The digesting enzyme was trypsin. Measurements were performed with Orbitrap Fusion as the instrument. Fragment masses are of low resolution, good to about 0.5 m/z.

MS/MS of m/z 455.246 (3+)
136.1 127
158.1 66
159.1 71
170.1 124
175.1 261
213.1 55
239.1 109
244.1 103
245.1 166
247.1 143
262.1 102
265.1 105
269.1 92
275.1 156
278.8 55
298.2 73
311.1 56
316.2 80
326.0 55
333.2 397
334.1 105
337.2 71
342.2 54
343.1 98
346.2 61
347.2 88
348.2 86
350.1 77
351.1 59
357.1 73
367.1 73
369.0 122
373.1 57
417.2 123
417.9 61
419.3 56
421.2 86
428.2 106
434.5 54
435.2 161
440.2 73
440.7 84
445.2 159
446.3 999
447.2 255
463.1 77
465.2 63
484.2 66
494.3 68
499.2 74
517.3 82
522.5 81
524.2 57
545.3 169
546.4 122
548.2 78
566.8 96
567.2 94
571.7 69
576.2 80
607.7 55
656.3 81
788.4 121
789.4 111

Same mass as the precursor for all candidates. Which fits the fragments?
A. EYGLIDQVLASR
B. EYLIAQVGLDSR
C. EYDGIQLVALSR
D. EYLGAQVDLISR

Answer: A

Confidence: 0.99
Labelled peaks:
175.1 y1
262.1 y2
333.2 y3
446.3 y4
545.3 y5
788.4 y7
350.1 b3
463.1 b4
576.2 b5
346.2 b6++
244.1 y2-H2O
245.1 y2-NH3
428.2 y4-H2O
656.3 y6-NH3
275.1 b2-H2O
445.2 b4-H2O
265.1 a2
435.2 a4
136.1 Y immonium
447.2 y4 iso1